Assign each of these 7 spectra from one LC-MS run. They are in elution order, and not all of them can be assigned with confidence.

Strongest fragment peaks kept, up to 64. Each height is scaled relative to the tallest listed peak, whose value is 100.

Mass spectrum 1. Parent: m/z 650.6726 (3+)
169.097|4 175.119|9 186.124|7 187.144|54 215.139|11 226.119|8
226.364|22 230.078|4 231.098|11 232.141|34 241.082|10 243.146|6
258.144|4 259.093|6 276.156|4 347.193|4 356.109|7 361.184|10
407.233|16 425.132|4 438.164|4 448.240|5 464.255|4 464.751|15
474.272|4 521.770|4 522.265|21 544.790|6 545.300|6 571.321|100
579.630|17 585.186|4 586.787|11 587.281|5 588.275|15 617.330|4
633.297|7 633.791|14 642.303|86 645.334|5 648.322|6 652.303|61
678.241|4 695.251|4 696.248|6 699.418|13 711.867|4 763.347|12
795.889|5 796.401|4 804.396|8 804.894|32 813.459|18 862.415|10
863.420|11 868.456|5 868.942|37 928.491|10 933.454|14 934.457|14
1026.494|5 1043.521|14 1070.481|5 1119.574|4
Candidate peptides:
1) TLKGETTTK[+57.0215]AVDAETAEK | possible, 50%
2) TLKGE[+57.0215]TTTKAVDAETAEK | unlikely, 15%
3) something else | unlikely, 35%
Positional isomers that this scan does not fully resolve.
Neutral mass: 1948.996 Da
Assigned peaks (top candidate): y2 at 276.156, y3 at 347.193, y4 at 448.240, y6 at 648.322, y7 at 763.347, y8 at 862.415, y9 at 933.454, y15²⁺ at 804.396, b2 at 215.139, y2-H2O at 258.144, a2 at 187.144, y9 M+1 at 934.457

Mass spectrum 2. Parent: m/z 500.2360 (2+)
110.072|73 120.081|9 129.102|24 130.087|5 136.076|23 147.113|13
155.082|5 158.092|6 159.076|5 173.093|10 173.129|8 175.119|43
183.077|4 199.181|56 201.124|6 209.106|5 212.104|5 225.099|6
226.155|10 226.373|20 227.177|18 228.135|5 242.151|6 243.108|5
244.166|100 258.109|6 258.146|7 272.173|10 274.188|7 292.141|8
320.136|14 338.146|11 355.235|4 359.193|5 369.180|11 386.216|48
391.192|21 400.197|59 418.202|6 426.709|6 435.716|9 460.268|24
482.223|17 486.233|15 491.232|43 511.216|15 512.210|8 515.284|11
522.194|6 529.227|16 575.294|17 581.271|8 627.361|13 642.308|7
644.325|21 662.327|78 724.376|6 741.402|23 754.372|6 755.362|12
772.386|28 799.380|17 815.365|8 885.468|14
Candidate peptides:
1) EAHSDWVR | confident, 99%
Modifications: none | Explained intensity: 41% | Protein match: Protein SEC13 homolog (SEC13, P55735) | Neutral mass: 998.457 Da | Cleavage: one end was not made by the enzyme
Assigned peaks: y1 at 175.119, y2 at 274.188, y3 at 460.268, y4 at 575.294, y5 at 662.327, y6 at 799.380, y6²⁺ at 400.197, y7²⁺ at 435.716, b3 at 338.146, y1-NH3 at 158.092, y6-H2O²⁺ at 391.192, y7-H2O²⁺ at 426.709, b2-H2O at 183.077, b3-H2O at 320.136, b5-H2O at 522.194, a2 at 173.093, p-H2O²⁺ at 491.232, internal HS at 225.099, imm. H at 110.072

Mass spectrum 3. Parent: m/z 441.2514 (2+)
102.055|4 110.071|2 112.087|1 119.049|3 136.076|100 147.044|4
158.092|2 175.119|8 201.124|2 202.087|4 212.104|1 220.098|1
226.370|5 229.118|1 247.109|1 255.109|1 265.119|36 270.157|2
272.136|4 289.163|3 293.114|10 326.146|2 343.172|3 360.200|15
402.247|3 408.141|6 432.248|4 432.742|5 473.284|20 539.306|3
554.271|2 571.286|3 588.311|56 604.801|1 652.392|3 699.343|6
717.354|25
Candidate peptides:
1) QTLHNLR | likely, 70%
2) something else | unlikely, 30%
Neutral mass: 880.488 Da
Assigned peaks: y1 at 175.119, y3 at 402.247, y4 at 539.306, y4²⁺ at 270.157, y5 at 652.392, y1-NH3 at 158.092, b2-H2O at 212.104, p-H2O²⁺ at 432.248, p-NH3²⁺ at 432.742, imm. H at 110.071, imm. R-NH3 at 112.087

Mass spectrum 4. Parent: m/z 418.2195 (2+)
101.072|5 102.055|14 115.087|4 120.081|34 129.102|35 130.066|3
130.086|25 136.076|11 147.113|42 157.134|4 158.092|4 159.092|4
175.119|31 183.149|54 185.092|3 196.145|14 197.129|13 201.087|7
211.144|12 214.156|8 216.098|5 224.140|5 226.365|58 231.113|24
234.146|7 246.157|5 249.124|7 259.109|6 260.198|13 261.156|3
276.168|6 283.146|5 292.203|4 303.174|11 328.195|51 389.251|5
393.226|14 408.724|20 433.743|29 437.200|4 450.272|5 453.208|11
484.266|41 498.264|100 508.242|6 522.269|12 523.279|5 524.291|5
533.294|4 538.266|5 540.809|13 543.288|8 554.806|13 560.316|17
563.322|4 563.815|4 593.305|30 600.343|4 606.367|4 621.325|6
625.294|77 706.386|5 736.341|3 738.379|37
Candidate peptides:
1) PLSAYER | probable, 90%
Modifications: none | Explained intensity: 24% | Protein match: Serine/arginine repetitive matrix protein 2 (SRRM2, Q9UQ35) | Neutral mass: 834.424 Da | Cleavage: one end was not made by the enzyme
Assigned peaks: y1 at 175.119, y4 at 538.266, y5 at 625.294, y6 at 738.379, b2 at 211.144, y1-NH3 at 158.092, a2 at 183.149, imm. E at 102.055, imm. Y at 136.076

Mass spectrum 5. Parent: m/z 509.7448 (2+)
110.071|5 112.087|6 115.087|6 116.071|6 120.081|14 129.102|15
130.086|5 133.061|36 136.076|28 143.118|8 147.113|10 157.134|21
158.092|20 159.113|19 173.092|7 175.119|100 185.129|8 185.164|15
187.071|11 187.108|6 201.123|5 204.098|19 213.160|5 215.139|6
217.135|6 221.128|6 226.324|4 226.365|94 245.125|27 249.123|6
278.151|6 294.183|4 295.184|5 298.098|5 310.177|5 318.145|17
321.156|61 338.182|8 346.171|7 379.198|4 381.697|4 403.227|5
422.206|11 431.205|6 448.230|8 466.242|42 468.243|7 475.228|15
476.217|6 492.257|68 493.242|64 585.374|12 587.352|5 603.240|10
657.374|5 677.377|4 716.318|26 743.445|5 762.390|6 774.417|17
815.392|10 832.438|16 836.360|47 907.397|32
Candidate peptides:
1) C[+57.0215]HFSALVAN | likely, 65%
2) something else | unlikely, 35%
Neutral mass: 1017.475 Da
Assigned peaks: y1 at 133.061, y2 at 204.098, b2 at 298.098, b5 at 603.240, b6 at 716.318, b7 at 815.392, y2-NH3 at 187.071, imm. H at 110.071, imm. F at 120.081

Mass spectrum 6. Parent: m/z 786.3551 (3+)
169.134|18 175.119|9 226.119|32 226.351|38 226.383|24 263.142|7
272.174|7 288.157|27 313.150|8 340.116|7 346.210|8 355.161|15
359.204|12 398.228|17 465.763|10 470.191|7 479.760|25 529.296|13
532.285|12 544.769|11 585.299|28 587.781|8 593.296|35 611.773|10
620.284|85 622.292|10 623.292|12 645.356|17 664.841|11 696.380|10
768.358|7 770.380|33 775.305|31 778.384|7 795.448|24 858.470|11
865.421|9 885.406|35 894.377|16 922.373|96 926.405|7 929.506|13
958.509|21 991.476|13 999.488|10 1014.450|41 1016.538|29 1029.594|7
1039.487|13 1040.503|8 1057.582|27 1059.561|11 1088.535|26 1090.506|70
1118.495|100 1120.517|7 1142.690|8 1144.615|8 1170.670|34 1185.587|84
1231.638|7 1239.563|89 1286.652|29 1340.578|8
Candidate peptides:
1) RMEDEGGFPVPQEN[+0.9840]GQPESPR | confident, 99%
Modifications: deamidation on N14 | Explained intensity: 47% | Protein match: Protein FAM83H (FAM83H, Q6ZRV2) | Neutral mass: 2356.043 Da
Assigned peaks: y1 at 175.119, y2 at 272.174, y3 at 359.204, y5 at 585.299, y7 at 770.380, y8 at 885.406, y9 at 1014.450, y11 at 1239.563, y11²⁺ at 620.284, b7 at 775.305, b8 at 922.373, b10 at 1118.495, y11-NH3²⁺ at 611.773, b17-H2O²⁺ at 926.405, a8 at 894.377, a10 at 1090.506, internal PQE at 355.161, internal PQEN[+0.9840] at 470.191

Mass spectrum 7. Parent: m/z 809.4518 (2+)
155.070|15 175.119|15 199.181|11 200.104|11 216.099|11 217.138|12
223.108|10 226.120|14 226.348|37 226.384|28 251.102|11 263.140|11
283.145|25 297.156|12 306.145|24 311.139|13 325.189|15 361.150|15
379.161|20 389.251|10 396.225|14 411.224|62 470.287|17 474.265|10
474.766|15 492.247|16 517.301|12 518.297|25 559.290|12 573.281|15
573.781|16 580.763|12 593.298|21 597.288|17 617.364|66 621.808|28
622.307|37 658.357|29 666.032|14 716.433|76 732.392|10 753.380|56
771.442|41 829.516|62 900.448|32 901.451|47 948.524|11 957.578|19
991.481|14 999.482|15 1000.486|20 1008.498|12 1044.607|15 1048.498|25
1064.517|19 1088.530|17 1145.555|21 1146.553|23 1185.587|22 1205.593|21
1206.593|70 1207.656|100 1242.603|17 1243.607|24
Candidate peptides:
1) QPGKYSQLVVETIR | confident, 99%
Modifications: none | Explained intensity: 25% | Protein match: Histone H1.10 (H1-10, Q92522) | Neutral mass: 1616.889 Da | Cleavage: one end was not made by the enzyme
Assigned peaks: y1 at 175.119, y3 at 389.251, y4 at 518.297, y5 at 617.364, y6 at 716.433, y7 at 829.516, y8 at 957.578, y9 at 1044.607, b2 at 226.120, b3 at 283.145, y8-H2O²⁺ at 470.287, internal YSQ-H2O at 361.150, internal YSQ at 379.161, internal YSQL at 492.247

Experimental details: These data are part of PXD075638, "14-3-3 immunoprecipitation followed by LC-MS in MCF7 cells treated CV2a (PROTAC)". The sample is from Homo sapiens. The sample: strain: MCF7; material: cells; extract: pan-14-3-3 immunoprecipitation. The protease used was trypsin. MS/MS on Orbitrap Exploris 480, fragmentation by HCD.